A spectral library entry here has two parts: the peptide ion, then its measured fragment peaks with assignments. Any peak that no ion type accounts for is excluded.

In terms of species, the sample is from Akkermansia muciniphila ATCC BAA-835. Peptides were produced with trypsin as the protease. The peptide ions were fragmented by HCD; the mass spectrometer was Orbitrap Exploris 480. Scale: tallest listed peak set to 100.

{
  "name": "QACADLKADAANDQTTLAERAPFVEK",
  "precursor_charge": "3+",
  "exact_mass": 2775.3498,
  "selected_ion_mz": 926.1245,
  "moz": [101.071, 129.102, 130.086, 147.113, 172.108, 200.103, 258.144, 276.155, 290.081, 303.112, 357.123, 375.223, 423.746, 471.166, 472.151, 489.176, 584.249, 585.234, 602.259, 619.346, 630.851, 690.383, 745.405, 784.366, 801.387, 846.484, 859.759, 883.440, 895.459, 899.397, 916.421, 920.123, 920.454, 930.977, 975.525, 988.489, 1015.499, 1024.011, 1046.562, 1071.008, 1088.063, 1144.600, 1159.649, 1193.072, 1201.583, 1202.102, 1237.625, 1251.114, 1260.694, 1289.143, 1307.126, 1315.642, 1316.134, 1361.743],
  "I": [3, 12, 5, 11, 6, 8, 9, 11, 4, 3, 3, 5, 3, 9, 15, 7, 3, 4, 5, 7, 3, 3, 7, 3, 3, 3, 4, 3, 4, 4, 3, 30, 100, 9, 4, 10, 3, 25, 10, 3, 17, 10, 5, 5, 3, 8, 4, 3, 6, 6, 5, 3, 5, 4],
  "ion": ["a1", "y1-18", "y1-17", "y1", "a2", "b2", "y2-18", "y2", "CAD internal", "b3", "b4-17", "y3", "y7^2+", "b5-18", "b5-17", "b5", "b6-18", "b6-17", "b6", "y5", "y11^2+", "y6", "y13^2+", "b8-17", "b8", "y7", "y24^3+", "y25^3+", "y16^2+", "b9-17", "b9", "parent-18^3+", "parent-17^3+", "y17^2+", "y8", "y18^2+", "y19-17^2+", "y19^2+", "y9", "b21-17^2+", "y20^2+", "y21^2+", "y10", "b23-17^2+", "b23^2+", "y22^2+", "y23^2+", "b24^2+", "y11", "y24^2+", "b25-17^2+", "b25^2+", "y25-17^2+", "y12"]
}
Probability correct: 0.99

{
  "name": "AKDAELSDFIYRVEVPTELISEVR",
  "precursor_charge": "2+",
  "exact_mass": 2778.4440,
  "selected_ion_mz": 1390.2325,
  "moz": [175.119, 274.187, 490.261, 716.430, 830.389, 975.539, 1024.530, 1026.541, 1033.038, 1043.578, 1076.581, 1089.073, 1090.542, 1133.114, 1142.638, 1233.152, 1233.654, 1271.678, 1282.156, 1290.653, 1370.747, 1381.238, 1381.726, 1409.703, 1637.841, 1736.902, 1950.094],
  "I": [23, 30, 4, 14, 12, 71, 2, 2, 4, 14, 2, 2, 4, 14, 16, 60, 100, 4, 2, 8, 5, 24, 63, 2, 7, 3, 2],
  "ion": ["y1", "y2", "y4", "y6", "b8", "y16^2+", "y17-17^2+", "y9-17", "y17^2+", "y9", "y18^2+", "b19^2+", "b10", "y19^2+", "y10", "y21^2+", "y21^2+ isotope", "y11", "y22-17^2+", "y22^2+", "y12", "parent-18^2+", "parent-17^2+", "b12", "b14", "b15", "y16"]
}
Probability correct: 0.99

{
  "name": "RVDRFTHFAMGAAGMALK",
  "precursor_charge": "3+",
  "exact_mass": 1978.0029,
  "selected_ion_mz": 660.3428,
  "moz": [104.053, 110.071, 120.081, 129.102, 130.086, 147.113, 260.197, 331.235, 371.203, 448.233, 521.765, 530.275, 565.799, 631.321, 654.338, 654.669, 695.347, 730.872, 750.864, 759.375, 824.896, 849.431, 860.415, 902.961, 916.958, 920.472],
  "I": [17, 8, 5, 49, 15, 36, 21, 9, 7, 8, 5, 6, 5, 6, 11, 26, 13, 7, 9, 93, 64, 6, 100, 19, 34, 8],
  "ion": ["imm(M)", "imm(H)", "b2-17^2+", "y1-18", "y1-17", "y1", "y2", "y3", "b3", "b7-17^2+", "b8-17^2+", "b8^2+", "b9^2+", "b10^2+", "parent-18^3+", "parent-17^3+", "b12^2+", "b13^2+", "b14-17^2+", "b14^2+", "b15^2+", "y9", "b16^2+", "y17-18^2+", "b17^2+", "y10"]
}
Probability correct: 0.99

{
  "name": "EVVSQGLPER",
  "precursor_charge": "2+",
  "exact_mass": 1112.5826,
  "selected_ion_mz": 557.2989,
  "moz": [101.071, 102.056, 159.112, 175.119, 187.108, 198.087, 201.123, 211.107, 216.098, 229.118, 273.119, 297.155, 310.175, 315.169, 328.187, 341.186, 350.193, 384.187, 393.708, 397.208, 401.214, 415.218, 434.236, 434.732, 514.299, 571.319, 582.285, 681.362, 682.353, 699.377, 768.400, 769.384, 786.409, 885.478],
  "I": [4, 2, 3, 10, 5, 1, 53, 8, 7, 42, 4, 2, 9, 1, 6, 8, 3, 11, 3, 6, 48, 2, 1, 2, 8, 69, 7, 2, 9, 29, 4, 6, 100, 60],
  "ion": ["imm(Q)", "a1", "VS-28 internal", "y1", "VS internal", "SQ-18 internal", "a2", "b2-18", "SQ internal", "b2", "SQG internal", "VSQ-18 internal", "b3-18", "VSQ internal", "b3", "y6-18^2+", "y6^2+", "y3-17", "y7^2+", "b4-18", "y3", "b4", "y8-18^2+", "y8-17^2+", "y4", "y5", "b6-18", "y6-18", "y6-17", "y6", "y7-18", "y7-17", "y7", "y8"]
}
Probability correct: 0.99